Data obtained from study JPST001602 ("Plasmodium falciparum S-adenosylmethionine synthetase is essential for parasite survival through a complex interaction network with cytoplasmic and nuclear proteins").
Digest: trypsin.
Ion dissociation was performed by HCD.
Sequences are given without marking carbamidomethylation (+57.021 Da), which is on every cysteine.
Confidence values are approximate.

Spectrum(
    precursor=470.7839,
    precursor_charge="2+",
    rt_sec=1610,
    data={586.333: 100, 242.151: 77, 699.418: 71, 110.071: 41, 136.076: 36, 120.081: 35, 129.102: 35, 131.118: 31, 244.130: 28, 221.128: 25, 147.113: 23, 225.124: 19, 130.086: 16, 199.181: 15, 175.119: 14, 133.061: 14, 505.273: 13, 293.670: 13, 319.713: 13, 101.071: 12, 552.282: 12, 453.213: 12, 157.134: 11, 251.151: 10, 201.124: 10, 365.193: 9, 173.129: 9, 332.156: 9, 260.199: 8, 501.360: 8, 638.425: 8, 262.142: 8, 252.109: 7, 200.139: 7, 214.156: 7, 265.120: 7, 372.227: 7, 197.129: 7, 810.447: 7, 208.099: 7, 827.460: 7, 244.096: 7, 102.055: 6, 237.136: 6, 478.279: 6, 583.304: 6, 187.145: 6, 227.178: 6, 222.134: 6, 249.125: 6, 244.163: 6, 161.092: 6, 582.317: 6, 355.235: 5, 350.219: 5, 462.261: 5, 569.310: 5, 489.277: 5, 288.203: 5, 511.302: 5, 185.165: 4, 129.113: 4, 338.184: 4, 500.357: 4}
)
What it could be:
  LQLPSNLR: 0.99
Modifications: none
Theoretical neutral mass: 939.5502 Da
Precursor mass error: +3.3 ppm
Observed mass: 939.553 Da
Peak assignments: 101.07: Q immonium; 129.11: R immonium; 175.12: y1; 214.16: a2; 225.12: b2-NH3; 242.15: b2; 288.20: y2; 293.67: y5^2; 355.24: b3; 489.28: y4; 569.31: y5-NH3; 586.33: y5; 699.42: y6; 810.45: y7-NH3